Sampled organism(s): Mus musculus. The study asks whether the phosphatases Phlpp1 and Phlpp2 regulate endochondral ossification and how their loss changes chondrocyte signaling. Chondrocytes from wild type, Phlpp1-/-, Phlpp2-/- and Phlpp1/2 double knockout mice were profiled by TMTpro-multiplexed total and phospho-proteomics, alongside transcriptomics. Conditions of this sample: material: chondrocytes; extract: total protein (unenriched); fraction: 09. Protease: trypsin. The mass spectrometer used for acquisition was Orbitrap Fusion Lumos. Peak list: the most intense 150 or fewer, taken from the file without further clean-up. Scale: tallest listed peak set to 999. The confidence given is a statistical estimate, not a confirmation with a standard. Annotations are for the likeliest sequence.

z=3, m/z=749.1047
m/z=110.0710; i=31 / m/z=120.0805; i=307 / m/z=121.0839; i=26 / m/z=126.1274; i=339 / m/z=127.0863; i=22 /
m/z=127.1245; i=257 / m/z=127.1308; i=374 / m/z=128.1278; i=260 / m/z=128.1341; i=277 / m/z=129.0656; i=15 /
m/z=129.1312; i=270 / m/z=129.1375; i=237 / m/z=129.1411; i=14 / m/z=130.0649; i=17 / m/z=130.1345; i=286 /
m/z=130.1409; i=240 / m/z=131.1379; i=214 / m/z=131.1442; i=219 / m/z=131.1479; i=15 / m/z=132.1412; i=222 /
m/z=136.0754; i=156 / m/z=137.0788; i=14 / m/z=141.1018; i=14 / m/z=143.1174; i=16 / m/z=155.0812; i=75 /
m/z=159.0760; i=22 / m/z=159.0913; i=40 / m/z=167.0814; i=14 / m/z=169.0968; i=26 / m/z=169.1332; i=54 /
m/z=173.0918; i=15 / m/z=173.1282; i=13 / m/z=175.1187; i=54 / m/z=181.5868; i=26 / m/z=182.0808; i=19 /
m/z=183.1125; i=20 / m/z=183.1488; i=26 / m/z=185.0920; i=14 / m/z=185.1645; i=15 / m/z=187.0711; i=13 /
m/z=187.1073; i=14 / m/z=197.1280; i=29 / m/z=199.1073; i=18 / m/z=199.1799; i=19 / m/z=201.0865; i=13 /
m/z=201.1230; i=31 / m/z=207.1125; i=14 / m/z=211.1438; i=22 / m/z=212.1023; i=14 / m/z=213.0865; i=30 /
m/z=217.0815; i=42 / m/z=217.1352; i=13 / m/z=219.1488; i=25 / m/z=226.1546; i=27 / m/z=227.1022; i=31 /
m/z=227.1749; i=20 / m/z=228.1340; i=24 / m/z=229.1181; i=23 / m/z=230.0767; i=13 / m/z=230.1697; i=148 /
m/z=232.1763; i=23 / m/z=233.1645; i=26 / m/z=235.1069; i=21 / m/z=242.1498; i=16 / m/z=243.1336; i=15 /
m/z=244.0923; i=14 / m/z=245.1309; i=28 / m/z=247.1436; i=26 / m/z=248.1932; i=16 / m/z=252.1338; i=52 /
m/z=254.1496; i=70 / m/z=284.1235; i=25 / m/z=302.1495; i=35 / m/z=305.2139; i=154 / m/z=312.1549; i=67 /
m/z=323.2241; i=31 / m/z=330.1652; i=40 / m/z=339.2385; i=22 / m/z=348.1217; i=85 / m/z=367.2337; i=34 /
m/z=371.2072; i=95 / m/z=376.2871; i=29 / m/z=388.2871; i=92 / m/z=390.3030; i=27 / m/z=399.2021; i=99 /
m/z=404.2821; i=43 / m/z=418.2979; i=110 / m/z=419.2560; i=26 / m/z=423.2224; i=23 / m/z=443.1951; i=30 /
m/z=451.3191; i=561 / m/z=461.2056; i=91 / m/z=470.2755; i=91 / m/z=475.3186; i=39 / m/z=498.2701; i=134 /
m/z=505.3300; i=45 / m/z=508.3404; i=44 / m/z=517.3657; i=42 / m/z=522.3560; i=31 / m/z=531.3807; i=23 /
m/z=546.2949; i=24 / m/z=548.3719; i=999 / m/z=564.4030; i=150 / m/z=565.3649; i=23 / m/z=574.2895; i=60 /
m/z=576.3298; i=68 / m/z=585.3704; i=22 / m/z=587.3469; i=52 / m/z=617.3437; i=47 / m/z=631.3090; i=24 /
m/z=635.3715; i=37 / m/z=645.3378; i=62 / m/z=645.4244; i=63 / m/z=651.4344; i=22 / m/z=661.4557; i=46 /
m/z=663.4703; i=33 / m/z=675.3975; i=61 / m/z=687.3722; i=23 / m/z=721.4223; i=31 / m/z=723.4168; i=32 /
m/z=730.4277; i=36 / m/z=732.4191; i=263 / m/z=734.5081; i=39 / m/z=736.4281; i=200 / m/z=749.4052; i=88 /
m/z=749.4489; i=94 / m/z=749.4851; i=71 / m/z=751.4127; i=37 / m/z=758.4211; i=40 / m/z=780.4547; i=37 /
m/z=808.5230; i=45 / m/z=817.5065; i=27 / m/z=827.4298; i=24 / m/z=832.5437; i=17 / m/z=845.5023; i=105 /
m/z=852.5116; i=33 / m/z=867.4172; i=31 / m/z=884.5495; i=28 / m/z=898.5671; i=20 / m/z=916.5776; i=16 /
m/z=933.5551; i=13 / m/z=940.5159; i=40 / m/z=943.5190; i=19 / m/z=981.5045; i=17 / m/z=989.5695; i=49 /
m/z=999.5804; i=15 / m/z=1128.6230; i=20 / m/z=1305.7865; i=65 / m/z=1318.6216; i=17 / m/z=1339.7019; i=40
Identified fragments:
* 451.3191 = y1
* 548.3719 = y2
* 661.4557 = y3
* 808.5230 = y4
* 1305.7865 = y9
* 201.1230 = b2
* 330.1652 = b3
* 461.2056 = b4
* 574.2895 = b5
* 687.3722 = b6
* 940.5159 = b9
* 183.1125 = b2-H2O
* 312.1549 = b3-H2O
* 443.1951 = b4-H2O
* 173.1282 = a2
* 546.2949 = a5
* 252.1338 = int(PPG)
* 254.1496 = int(GPV)
* 302.1495 = int(PGF)
* 348.1217 = int(SEM)
* 367.2337 = int(LGPV)
* 399.2021 = int(PPGF)
* 498.2701 = int(PPGFV)
* 645.3378 = int(PPGFVF)
* 120.0805 = imm(F)
* 305.2139 = intact tag
* 126.1274 = tag reporter
* 127.1245 = tag reporter
* 127.1308 = tag reporter
* 128.1278 = tag reporter
* 128.1341 = tag reporter
* 129.1312 = tag reporter
* 129.1375 = tag reporter
* 129.1411 = tag reporter
* 130.1345 = tag reporter
* 130.1409 = tag reporter
* 131.1379 = tag reporter
* 131.1442 = tag reporter
* 131.1479 = tag reporter
* 132.1412 = tag reporter
* 121.0839 = imm(F) iso1
Candidates, best first: {"ISEMLLGPVPPGFVFLPK[TMTpro]": "firm, 99%"}
PTMs: a TMTpro tag on K18 | Calculated monoisotopic mass: 2244.2917 Da | Mass error: +0.3 ppm | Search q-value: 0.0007 | Source protein: tRNA-dihydrouridine(47) synthase [NAD(P)(+)]-like (Dus3l, Q91XI1) | Location: 613-630 | Taxon: Mus musculus | Observed mass: 2244.292 Da